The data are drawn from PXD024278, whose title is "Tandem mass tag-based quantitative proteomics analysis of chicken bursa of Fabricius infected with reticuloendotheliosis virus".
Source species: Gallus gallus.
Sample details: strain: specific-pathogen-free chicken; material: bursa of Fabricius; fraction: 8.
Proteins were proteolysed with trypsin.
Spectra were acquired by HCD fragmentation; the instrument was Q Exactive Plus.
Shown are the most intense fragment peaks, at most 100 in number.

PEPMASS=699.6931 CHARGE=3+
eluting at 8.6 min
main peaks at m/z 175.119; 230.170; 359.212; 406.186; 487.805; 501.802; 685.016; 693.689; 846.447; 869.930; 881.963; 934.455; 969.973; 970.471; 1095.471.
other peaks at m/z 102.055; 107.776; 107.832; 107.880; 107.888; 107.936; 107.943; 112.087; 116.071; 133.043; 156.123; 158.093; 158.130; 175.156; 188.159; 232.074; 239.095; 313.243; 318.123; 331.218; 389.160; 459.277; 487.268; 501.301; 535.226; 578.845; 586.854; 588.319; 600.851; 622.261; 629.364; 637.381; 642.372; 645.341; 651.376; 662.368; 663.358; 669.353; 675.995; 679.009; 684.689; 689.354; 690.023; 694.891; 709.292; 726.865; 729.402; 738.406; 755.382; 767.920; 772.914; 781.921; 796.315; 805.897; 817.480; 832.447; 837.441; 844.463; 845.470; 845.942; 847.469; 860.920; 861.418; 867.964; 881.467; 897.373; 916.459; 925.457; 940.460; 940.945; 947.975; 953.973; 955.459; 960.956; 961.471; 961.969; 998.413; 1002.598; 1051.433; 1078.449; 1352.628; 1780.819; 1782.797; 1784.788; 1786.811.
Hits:
#1 [+229.1629]-EQTGK[+229.1629]PTTSSSEAC[+57.0215]R (confident)
Modifications: a TMT 6/10/11-plex tag on the N-terminus, a TMT 6/10/11-plex tag on K5 and carbamidomethylation on C14 | Monoisotopic mass: 2096.0574 Da | Error: +0.0 ppm | Bonds covered: 14 of 14 | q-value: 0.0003 | Organism: Gallus gallus | Observed mass: 2096.057 Da | Stretches of unproven order: none
Labelled peaks: 501.802 is b_5++, 1095.471 is y_10, 846.447 is b_12++, 230.170 is cleaved tag, 175.119 is y_1, 693.689 is precursor-H2O+++, 406.186 is y_3, 359.212 is b_1, 869.930 is y_14++, 881.963 is b_13++, 961.969 is b_14++, 318.123 is y_2-NH3, 781.921 is b_11++, 805.897 is y_13++, 331.218 is a_1, 755.382 is y_12++, 897.373 is y_8, 600.851 is b_7++, 796.315 is y_7, 487.268 is b_2, 588.319 is b_3, 133.043 is Imm-C(cam), 158.093 is y_1-NH3, 651.376 is b_8++, 694.891 is b_9++, 861.418 is y_14-NH3++, 112.087 is Imm-R-NH3, 772.914 is b_11-H2O++, 709.292 is y_6, 738.406 is b_10++, 389.160 is y_3-NH3, 645.341 is b_4, 998.413 is y_9, 726.865 is y_11++, 232.074 is int AC[+57.0215], 837.441 is b_12-H2O++, 1002.598 is b_5, 622.261 is y_5, 459.277 is a_2, 1078.449 is y_10-NH3, 642.372 is b_8-H2O++, 860.920 is y_14-H2O++, 535.226 is y_4, 729.402 is b_10-H2O++, 102.055 is Imm-E